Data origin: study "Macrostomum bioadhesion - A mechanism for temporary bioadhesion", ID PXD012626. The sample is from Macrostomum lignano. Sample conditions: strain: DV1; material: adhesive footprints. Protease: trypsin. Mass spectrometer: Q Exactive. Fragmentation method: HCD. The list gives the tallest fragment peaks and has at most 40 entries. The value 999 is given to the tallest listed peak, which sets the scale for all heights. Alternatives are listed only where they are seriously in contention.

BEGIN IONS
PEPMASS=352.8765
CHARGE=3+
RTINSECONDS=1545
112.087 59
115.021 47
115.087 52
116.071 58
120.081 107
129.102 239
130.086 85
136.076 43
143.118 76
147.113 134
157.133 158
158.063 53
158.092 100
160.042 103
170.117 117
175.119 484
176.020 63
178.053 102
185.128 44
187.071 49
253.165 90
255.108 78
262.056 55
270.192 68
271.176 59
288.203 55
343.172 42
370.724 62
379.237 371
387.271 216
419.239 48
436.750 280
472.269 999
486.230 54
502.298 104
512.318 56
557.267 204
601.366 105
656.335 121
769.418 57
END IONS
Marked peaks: {"y1 +R": 175.119, "y2 +I": 288.203, "y3 +V": 387.271, "y4 +D": 502.298, "y5 +V": 601.366, "y6²⁺ +R": 379.237, "y7²⁺ +D": 436.750, "y8²⁺ +A": 472.269, "b2 +LA": 185.128, "b7": 769.418, "y1-NH3": 158.092, "y2-H2O": 270.192, "y2-NH3": 271.176, "y6-NH3²⁺": 370.724, "a2": 157.133, "int AD": 187.071, "int ADR": 343.172, "int DRVD": 486.230, "imm. R-NH3": 112.087}
Possible peptides:
  LADRVDVIR - confident, 99%
Molecular formula: C45H81N15O14; Explained intensity: 64%; Backbone bonds with an ion: 8 of 8; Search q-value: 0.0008; Precursor neutral mass: 1055.608 Da